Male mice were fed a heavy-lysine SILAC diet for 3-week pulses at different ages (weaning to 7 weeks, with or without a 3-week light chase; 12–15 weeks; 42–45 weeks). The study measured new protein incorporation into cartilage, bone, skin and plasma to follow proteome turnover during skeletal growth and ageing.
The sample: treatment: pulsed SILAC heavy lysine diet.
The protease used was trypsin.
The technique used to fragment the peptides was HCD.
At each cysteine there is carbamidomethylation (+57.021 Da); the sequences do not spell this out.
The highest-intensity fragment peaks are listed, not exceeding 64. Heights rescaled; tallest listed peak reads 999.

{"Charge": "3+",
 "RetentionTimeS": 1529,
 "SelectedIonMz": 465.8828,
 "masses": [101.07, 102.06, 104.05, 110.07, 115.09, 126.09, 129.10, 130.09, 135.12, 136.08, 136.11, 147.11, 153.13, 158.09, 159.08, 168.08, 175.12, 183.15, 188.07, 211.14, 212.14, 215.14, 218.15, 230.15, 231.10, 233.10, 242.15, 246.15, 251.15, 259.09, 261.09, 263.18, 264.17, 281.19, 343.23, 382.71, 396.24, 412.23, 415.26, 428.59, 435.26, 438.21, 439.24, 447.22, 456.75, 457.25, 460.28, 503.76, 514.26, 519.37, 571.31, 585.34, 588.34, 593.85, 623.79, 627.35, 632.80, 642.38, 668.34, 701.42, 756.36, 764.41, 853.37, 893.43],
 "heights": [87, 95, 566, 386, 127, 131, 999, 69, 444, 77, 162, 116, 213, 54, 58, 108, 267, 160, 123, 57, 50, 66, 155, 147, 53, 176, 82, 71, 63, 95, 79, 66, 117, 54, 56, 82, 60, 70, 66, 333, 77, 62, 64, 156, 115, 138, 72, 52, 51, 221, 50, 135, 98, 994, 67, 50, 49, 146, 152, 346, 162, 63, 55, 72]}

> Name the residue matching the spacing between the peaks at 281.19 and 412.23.
The gap amounts to 131.04; the matching residue is methionine (M) at residue mass 131.04.

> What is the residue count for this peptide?
Residue count: 11.

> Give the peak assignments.
153.13 [y1 +K(+6)] | 281.19 [y2 +Q] | 412.23 [y3 +M] | 756.36 [y6 +SQE] | 893.43 [y7 +H] | 447.22 [y7^2] | 503.76 [y8^2 +L] | 632.80 [y10^2 +EE] | 261.09 [b2 +ME] | 135.12 [y1-H2O] | 136.11 [y1-NH3] | 263.18 [y2-H2O] | 264.17 [y2-NH3] | 438.21 [y7-H2O^2] | 623.79 [y10-H2O^2] | 233.10 [a2] | 101.07 [immonium Q] | 102.06 [immonium E] | 104.05 [immonium M] | 110.07 [immonium H]

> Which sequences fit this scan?
MEELHSQEMQK(+6)
Assignment confidence: 99%
Alternative assignments: nothing close

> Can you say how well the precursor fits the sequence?
Error in ppm: 0.0 (calculated m/z 465.8828).